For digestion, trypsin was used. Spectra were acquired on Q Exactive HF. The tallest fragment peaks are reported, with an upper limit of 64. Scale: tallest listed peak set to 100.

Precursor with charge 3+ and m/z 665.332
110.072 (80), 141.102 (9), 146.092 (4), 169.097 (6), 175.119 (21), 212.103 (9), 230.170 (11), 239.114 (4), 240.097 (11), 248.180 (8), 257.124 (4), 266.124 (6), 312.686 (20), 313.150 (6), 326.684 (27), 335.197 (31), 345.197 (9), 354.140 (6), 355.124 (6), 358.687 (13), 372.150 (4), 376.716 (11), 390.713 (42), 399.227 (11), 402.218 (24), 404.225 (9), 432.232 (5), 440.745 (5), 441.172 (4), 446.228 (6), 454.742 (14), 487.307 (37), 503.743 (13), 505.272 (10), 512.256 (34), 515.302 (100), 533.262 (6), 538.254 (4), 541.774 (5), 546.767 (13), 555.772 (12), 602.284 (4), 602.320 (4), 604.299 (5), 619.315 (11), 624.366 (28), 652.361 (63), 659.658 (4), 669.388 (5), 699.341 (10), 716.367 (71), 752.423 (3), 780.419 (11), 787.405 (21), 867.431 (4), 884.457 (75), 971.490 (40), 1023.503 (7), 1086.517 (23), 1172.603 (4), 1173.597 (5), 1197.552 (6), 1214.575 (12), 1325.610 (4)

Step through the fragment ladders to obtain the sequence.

For precursor m/z 665.332 and charge 3+: neutral mass 1992.974 Da.

y ions, from the C-terminus, starting at water plus a proton (19.018):
y1 175.119: +156.101 = R
y(n) 404.225: +229.106 = a gap that fits Q + T (order open)
y(n) 505.272: +101.047 = T
y(n) 619.315: +114.043 = N
y(n) 716.367: +97.052 = P
y(n) 787.405: +71.038 = A
y(n) 884.457: +97.052 = P
y(n) 971.490: +87.033 = S
y(n) 1086.517: +115.027 = D
y(n) 1214.575: +128.058 = Q
How far from the last y ion to MH+? 779.41 = residues left unassigned

The b ladder begins at 1.007 (a proton) and is read from the N-terminus:
b1 345.197: +344.190 = D with the terminal +229.16
b2 402.218: +57.021 = G
b3 515.302: +113.084 = L/I
b4 652.361: +137.059 = H
b5 780.419: +128.058 = Q
b7 1023.503: +243.084 = a gap that fits D + Q, or E + N, or G + W (order open)

That gives (+229.16)-DGLHQQDSPAPNT<gap 229.106>R; these steps do not settle the rest. Each L may be isoleucine.

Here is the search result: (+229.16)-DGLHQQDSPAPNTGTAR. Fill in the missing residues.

The gap of 229.106 is GTA, calculated 229.106.
Its calculated mass is 1992.982 Da, and the precursor gives 1992.974.

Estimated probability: 99%
Peaks accounted for:
110.072: imm(H)
141.102: internal-PA-CO
169.097: internal-PA
175.119: y1
212.103: internal-PN
230.170: whole tag
257.124: internal-QQ
266.124: internal-HQ
313.150: internal-PNT
326.684: b4 2+
345.197: b1
358.687: y7 2+
372.150: internal-QQD
390.713: b5 2+
402.218: b2
404.225: y4
446.228: b6-NH3 2+
454.742: b6 2+
487.307: a3
503.743: b7-NH3 2+
505.272: y5
512.256: b7 2+
515.302: b3
546.767: b8-H2O 2+
555.772: b8 2+
602.284: y6-NH3
604.299: b9 2+
619.315: y6
624.366: a4
652.361: b4
659.658: precursor-NH3 3+
699.341: y7-NH3
716.367: y7
752.423: a5
780.419: b5
787.405: y8
867.431: y9-NH3
884.457: y9
971.490: y10
1023.503: b7
1086.517: y11
1197.552: y12-NH3
1214.575: y12
1325.610: y13-NH3